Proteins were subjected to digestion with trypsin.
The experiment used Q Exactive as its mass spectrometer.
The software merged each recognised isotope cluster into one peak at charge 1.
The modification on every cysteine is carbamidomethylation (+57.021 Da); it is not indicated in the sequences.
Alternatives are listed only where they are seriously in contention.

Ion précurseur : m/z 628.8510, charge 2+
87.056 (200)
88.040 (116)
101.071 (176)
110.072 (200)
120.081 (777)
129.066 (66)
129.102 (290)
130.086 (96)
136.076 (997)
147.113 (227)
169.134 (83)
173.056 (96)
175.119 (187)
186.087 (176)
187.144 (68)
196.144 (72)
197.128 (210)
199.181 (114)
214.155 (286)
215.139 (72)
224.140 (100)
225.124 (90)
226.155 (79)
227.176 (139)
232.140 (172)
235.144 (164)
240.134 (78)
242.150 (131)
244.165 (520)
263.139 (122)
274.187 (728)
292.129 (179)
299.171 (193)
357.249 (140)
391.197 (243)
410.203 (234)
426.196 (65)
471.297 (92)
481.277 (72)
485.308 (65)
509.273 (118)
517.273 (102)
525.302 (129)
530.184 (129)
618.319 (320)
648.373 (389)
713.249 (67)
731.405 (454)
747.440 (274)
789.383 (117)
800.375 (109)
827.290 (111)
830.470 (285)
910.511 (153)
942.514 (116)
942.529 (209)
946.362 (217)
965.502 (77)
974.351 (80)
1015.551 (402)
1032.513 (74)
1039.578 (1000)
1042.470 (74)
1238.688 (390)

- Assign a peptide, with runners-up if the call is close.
  1. QLGQVLTAGDVR | 0.99

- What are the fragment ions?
  274.187 is y2; 731.405 is y7; 1015.551 is y10; 618.319 is y6; 214.155 is a2; 830.470 is y8; 410.203 is b4-NH3; 299.171 is b3; 175.119 is y1; 101.071 is a1; 242.150 is b2; 509.273 is b5-NH3; 88.040 is Imm-D; 517.273 is y5; 224.140 is b2-H2O; 225.124 is b2-NH3; 965.502 is b10-H2O